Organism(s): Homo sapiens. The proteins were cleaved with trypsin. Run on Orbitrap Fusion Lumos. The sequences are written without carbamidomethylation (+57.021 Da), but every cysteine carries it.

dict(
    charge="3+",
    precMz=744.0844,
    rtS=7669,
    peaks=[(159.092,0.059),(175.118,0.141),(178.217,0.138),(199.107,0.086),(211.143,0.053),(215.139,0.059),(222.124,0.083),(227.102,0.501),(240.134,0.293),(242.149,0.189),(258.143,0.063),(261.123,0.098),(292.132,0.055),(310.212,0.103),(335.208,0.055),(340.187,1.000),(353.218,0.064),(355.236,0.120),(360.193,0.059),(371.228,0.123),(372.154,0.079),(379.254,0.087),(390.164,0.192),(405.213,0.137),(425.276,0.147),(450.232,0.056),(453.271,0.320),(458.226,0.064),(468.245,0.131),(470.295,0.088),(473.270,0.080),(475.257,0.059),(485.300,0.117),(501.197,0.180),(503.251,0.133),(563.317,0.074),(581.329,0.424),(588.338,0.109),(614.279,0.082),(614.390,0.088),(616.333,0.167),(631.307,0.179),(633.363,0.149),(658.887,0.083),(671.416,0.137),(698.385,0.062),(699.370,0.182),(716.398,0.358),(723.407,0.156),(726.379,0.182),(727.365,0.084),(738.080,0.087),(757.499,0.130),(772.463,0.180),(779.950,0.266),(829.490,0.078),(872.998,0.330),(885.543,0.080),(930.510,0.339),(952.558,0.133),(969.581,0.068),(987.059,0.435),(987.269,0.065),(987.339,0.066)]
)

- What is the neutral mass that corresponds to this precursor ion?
  M = (m/z − 1.00728) × 3 = 2229.231 Da.

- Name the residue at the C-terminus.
  Residue: arginine (R).

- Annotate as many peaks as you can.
  y1 at 175.118; y6 at 757.499; y6 2+ at 379.254; y8 at 969.581; y11 2+ at 658.887; y12 2+ at 723.407; y13 2+ at 779.950; y14 2+ at 829.490; y15 2+ at 872.998; y16 2+ at 930.510; y17 2+ at 987.059; b2 at 258.143; b3 at 371.228; y8-NH3 at 952.558; b2-H2O at 240.134; b3-H2O at 353.218; b4-H2O at 468.245; precursor-H2O 3+ at 738.080

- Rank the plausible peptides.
  1. EKLDSVIEFSIPDSLLIRR [confident, 99%]